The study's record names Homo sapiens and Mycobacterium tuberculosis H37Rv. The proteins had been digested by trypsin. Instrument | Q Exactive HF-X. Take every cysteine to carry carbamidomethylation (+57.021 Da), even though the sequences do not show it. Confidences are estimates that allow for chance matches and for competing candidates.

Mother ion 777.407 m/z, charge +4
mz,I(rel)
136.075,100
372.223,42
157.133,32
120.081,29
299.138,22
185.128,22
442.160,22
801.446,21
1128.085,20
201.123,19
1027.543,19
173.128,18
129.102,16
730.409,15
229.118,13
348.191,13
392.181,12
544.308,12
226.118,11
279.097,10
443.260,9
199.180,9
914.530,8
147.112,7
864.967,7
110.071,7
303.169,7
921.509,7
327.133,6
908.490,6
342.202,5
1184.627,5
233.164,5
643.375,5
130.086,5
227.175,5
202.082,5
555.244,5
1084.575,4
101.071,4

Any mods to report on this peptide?
The answer is no.

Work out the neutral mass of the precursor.
3105.599 Da, i.e. (m/z − 1.00728) × 4.

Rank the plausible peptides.
ALYYDLISNPDIHGTYKDLLASVTAPQK, probability 0.99

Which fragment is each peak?
101.071 is Q immonium, 110.071 is H immonium, 129.102 is y1-H2O, 130.086 is y1-NH3, 136.075 is Y immonium, 147.112 is y1, 157.133 is a2, 173.128 is int(IS-CO), 185.128 is b2, 199.180 is int(LI-CO), 201.123 is int(IS), 202.082 is int(SN), 226.118 is int(PQ), 227.175 is int(LI), 229.118 is int(DL), 279.097 is int(YD), 299.138 is int(YY-CO), 327.133 is int(YY), 342.202 is int(DLI), 348.191 is b3, 372.223 is y3, 392.181 is int(YDL), 442.160 is int(YYD), 443.260 is y4, 544.308 is y5, 555.244 is int(LYYD), 643.375 is y6, 730.409 is y7, 801.446 is y8, 864.967 is y16 2+, 914.530 is y9, 921.509 is y17 2+, 1027.543 is y19 2+, 1084.575 is y20 2+, 1128.085 is y21 2+, 1184.627 is y22 2+

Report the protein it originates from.
Pigment epithelium-derived factor (SERPINF1, Q95121, Bos taurus), residues 105 to 132.

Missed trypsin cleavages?
1, located after K17.

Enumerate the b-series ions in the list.
b2 and b3.